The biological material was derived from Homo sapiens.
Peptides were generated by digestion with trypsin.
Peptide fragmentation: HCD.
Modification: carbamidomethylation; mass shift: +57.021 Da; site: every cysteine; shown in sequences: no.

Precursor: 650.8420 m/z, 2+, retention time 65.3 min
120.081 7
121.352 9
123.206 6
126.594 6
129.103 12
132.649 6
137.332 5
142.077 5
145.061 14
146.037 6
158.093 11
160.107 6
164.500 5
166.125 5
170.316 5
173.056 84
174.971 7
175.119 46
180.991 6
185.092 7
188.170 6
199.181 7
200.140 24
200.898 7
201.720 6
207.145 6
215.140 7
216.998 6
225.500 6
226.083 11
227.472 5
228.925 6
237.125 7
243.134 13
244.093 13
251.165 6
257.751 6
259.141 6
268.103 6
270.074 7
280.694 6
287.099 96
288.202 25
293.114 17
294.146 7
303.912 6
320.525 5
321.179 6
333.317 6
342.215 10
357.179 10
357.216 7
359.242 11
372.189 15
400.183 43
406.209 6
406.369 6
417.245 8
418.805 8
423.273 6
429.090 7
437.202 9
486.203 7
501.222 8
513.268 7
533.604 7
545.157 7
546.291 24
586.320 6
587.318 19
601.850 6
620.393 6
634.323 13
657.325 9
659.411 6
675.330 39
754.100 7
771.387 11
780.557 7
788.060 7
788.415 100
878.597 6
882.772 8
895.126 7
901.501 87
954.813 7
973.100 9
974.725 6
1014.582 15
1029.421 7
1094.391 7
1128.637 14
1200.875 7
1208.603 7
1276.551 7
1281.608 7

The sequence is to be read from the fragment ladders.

Precursor record: m/z 650.8420 | charge 2+ | neutral mass 1299.669 Da.

y series, reading in from the C-terminus, initial value water plus a proton (19.018):
y1 175.119: +156.101 = R
y2 288.202: +113.083 = L/I
y3 417.245: +129.043 = E
y4 546.291: +129.046 = E
y5 675.330: +129.039 = E
y6 788.415: +113.085 = L/I
y7 901.501: +113.086 = L/I
y8 1014.582: +113.081 = L/I
Gap between the last y ion and the whole peptide (MH+): 286.09 = residues not identified by this step

Series: b; read from: N-terminus; start: a proton (1.007):
b? 173.056: +172.049 = a gap that fits D + G (order open)
b? 287.099: +114.043 = N
b? 400.183: +113.084 = L/I
b? 513.268: +113.085 = L/I

From these steps alone: [172.049]NLLLEEELR. Mass does not tell L from I, so L stands for either.

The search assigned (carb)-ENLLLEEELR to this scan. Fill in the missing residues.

(carb)-E accounts for the 172.049 gap (calc. 172.048).
Total: 1299.667 Da calculated, 1299.669 Da from the precursor.

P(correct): 99%
Annotated peaks: {"y6": 788.415, "b2": 287.099, "y7": 901.501, "b1": 173.056, "y1": 175.119, "b3": 400.183, "y5": 675.330, "y2": 288.202, "y4": 546.291, "a3": 372.189, "y8": 1014.582, "a1": 145.061, "LE internal": 243.134, "y1-NH3": 158.093, "y6-NH3": 771.387, "y5-H2O": 657.325, "LEEE internal": 501.222, "y3": 417.245, "b4": 513.268, "LE-CO internal": 215.140, "b2-NH3": 270.074}